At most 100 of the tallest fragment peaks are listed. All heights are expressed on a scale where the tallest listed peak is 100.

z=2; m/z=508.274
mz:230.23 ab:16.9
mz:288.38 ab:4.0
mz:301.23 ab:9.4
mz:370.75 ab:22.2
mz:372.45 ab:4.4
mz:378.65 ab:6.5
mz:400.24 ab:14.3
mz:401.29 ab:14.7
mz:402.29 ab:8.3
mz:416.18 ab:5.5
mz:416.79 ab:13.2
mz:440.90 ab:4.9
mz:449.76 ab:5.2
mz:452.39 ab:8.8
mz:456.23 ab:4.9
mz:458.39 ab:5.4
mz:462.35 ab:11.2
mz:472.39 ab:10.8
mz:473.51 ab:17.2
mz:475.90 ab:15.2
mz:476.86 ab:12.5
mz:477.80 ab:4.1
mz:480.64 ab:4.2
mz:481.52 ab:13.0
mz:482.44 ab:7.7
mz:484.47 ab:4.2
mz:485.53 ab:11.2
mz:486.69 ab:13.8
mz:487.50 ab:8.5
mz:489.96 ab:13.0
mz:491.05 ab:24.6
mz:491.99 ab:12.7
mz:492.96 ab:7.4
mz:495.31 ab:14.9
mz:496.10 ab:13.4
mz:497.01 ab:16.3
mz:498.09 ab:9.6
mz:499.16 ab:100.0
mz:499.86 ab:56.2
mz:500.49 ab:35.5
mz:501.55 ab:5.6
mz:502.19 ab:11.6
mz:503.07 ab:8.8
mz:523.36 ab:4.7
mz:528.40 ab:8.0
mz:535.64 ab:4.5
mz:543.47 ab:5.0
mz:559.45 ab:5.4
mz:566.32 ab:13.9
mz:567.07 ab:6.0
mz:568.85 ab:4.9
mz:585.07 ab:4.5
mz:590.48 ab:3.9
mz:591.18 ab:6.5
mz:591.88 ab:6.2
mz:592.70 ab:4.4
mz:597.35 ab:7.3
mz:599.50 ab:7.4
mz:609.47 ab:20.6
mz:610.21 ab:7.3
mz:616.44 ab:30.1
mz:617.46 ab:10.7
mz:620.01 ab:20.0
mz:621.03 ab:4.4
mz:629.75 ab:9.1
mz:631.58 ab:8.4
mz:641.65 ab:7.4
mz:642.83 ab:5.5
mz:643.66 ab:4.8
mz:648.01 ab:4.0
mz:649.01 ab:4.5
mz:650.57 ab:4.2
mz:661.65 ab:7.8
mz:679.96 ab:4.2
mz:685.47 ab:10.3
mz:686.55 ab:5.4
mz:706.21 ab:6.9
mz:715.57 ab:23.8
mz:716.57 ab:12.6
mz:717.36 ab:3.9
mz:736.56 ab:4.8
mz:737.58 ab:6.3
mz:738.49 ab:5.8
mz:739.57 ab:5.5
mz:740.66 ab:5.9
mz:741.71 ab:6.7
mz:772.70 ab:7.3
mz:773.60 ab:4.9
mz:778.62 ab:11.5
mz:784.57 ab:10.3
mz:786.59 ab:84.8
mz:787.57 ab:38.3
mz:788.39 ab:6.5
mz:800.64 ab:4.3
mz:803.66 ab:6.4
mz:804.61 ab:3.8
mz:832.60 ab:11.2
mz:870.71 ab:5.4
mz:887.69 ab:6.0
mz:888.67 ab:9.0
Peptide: TQAVLPDGSK 95%
Chemical formula: C43H74N12O16 | Explained intensity: 31% | Measured neutral mass: 1014.533 Da
Annotation: 499.16 (prec-H2O^2+), 786.59 (y(8)), 787.57 (y(8) iso1), 616.44 (y(6)), 715.57 (y(7)), 230.23 (b(2)), 495.31 (b(5)-H2O), 400.24 (b(4)), 716.57 (y(7) iso1), 617.46 (y(6) iso1), 301.23 (b(3))

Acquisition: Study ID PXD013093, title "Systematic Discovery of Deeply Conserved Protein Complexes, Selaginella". Sample origin: Selaginella moellendorffii. The sample: run type: fraction series; material: green tissue; extract: native protein extract, size exclusion chromatography; fraction: SEC fraction 05. Cleavage enzyme: trypsin. What were the spectra measured on? Orbitrap Fusion Lumos. Fragment m/z values are accurate only to about 0.5.